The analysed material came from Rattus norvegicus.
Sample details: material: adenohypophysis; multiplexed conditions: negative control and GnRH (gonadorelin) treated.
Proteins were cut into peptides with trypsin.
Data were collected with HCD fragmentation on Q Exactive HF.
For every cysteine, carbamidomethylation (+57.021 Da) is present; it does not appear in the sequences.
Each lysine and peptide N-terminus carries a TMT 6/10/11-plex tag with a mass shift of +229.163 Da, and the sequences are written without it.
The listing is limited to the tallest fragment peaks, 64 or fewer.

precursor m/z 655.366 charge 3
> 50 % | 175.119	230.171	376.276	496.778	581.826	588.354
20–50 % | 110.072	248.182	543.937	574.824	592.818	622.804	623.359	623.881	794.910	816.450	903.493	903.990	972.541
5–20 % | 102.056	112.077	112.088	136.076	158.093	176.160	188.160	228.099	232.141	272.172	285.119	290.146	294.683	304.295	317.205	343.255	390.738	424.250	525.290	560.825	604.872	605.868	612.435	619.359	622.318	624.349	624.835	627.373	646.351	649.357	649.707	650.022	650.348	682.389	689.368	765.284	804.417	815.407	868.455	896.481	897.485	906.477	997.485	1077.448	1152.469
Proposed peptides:
  SHLGRPDGVPMPDK (almost certain, 99%)
Modifications: only the fixed ones
Chemical formula: C80[13C]8H144N22[15N]2O24S
From protein: Phosphoglycerate kinase 1 (Pgk1, P16617)
Ion assignments: 376.28 [y1]; 588.35 [y3]; 294.68 [y3++]; 816.45 [y5]; 972.54 [y7]; 592.82 [y9++]; 317.21 [b1]; 390.74 [b5++]; 496.78 [b7++]; 525.29 [b8++]; 574.82 [b9++]; 794.91 [b13++]; 649.36 [prec-H2O+++]; 110.07 [Imm-H]; 112.09 [Imm-R-NH3]; 230.17 [tag ion]